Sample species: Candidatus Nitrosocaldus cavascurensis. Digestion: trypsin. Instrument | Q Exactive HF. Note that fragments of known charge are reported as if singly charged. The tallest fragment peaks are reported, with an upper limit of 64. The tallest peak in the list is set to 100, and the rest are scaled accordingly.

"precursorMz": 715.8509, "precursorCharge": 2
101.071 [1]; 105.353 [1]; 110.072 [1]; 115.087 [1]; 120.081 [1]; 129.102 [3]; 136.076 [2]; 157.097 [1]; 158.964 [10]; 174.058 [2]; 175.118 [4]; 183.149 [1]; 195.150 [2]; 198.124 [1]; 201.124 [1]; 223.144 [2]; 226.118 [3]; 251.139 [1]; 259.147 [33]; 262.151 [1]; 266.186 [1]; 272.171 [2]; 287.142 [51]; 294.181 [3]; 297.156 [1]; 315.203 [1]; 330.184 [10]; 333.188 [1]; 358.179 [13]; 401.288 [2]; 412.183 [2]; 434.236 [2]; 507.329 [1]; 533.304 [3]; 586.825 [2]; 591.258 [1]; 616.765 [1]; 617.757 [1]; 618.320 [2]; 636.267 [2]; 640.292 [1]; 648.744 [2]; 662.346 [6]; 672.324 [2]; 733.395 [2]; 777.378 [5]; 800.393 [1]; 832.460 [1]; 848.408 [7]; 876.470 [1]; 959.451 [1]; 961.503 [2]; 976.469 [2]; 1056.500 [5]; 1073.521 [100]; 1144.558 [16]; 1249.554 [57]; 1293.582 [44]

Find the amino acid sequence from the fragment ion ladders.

The precursor has m/z 715.8509 and charge 2+, which gives a neutral mass of 1429.687 Da.

With water plus a proton (19.018) as the starting point, the y ladder from the C-terminus reads:
y1 175.118: +156.100 = R
y2 262.151: +87.033 = S
y3 333.188: +71.037 = A
y4 434.236: +101.048 = T
y5 533.304: +99.068 = V
y6 662.346: +129.042 = E
y7 777.378: +115.032 = D
y8 848.408: +71.030 = A
y9 976.469: +128.061 = Q
y10 1073.521: +97.052 = P
y11 1144.558: +71.037 = A
Gap between the last y ion and the whole peptide (MH+): 286.14 = a stretch that the mass alone does not identify

The b-ion series, read from the N-terminus, with a start of 1.007 (one proton):
b1 174.058: +173.051 = M(+15.99) with the terminal +26.02
b2 287.142: +113.084 = L/I
b3 358.179: +71.037 = A

For the matched peptide, [+26.0157]-M[+15.9949]LAPQADEVTASR, the calculated mass is 1429.687 Da. The steps do not tell L from I, so the letters chosen there are not shown by the ladders.

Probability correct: 90%
Peak annotations: 101.071 -> Imm-Q | 174.058 -> b1+ | 175.118 -> y1+ | 198.124 -> internal-PQ-CO | 201.124 -> internal-VT | 223.144 -> b2-CH4SO+ | 226.118 -> internal-PQ | 259.147 -> a2+ | 262.151 -> y2+ | 287.142 -> b2+ | 294.181 -> b3-CH4SO+ | 297.156 -> internal-APQ | 330.184 -> a3+ | 333.188 -> y3+ | 358.179 -> b3+ | 412.183 -> internal-PQAD | 434.236 -> y4+ | 533.304 -> y5+ | 640.292 -> internal-PQADEV | 662.346 -> y6+ | 777.378 -> y7+ | 848.408 -> y8+ | 959.451 -> y9-NH3+ | 976.469 -> y9+ | 1056.500 -> y10-NH3+ | 1073.521 -> y10+ | 1144.558 -> y11+